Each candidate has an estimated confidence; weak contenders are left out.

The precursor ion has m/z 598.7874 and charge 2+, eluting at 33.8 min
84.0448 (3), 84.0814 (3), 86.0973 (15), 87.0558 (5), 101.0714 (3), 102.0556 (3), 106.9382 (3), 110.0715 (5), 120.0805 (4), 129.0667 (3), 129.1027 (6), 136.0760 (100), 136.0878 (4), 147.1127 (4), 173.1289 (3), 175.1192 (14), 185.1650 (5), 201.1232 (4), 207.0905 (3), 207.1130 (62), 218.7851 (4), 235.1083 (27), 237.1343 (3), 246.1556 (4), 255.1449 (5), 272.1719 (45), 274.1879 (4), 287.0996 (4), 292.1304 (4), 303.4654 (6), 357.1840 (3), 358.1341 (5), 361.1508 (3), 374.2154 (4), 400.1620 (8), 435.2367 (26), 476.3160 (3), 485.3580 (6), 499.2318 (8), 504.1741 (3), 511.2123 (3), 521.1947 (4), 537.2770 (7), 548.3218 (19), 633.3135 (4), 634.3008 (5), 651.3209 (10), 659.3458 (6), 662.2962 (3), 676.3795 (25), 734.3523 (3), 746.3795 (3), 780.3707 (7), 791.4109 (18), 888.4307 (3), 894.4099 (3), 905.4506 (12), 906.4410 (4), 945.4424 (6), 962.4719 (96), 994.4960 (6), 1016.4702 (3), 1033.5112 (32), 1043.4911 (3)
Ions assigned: 175.1192 [y1]; 272.1719 [y2]; 435.2367 [y3]; 548.3218 [y4]; 676.3795 [y5]; 791.4109 [y6]; 905.4506 [y7]; 962.4719 [y8]; 1033.5112 [y9]; 235.1083 [b2]; 292.1304 [b3]; 255.1449 [y2-17]; 888.4307 [y7-17]; 945.4424 [y8-17]; 504.1741 [b5-17]; 207.1130 [a2]; 129.0667 [internal AG]; 287.0996 [internal GND]; 358.1341 [internal NDQ]; 84.0448 [imm. Q-17]; 86.0973 [imm. L/I]; 87.0558 [imm. N]; 101.0714 [imm. Q]; 136.0760 [imm. Y]
Best hit: YAGNDQLYPR 0.99
PTMs: none
Calculated monoisotopic mass: 1195.5622 Da
Intensity explained: 75%
Bond coverage: 9 of 9
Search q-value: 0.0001
Source protein: Glutathione S transferase E13, isoform A (GstE13, Q7JVI6)
Location: 80-89
Organism: Drosophila melanogaster

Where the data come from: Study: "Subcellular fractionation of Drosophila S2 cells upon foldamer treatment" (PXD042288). Organism(s): Drosophila melanogaster. The sample: material: cultured cells; medium: Schneider's Drosophila medium; time: 48 h. The peptides come from proteins digested with trypsin. The peptide ions were fragmented by HCD; the mass spectrometer was Q Exactive HF.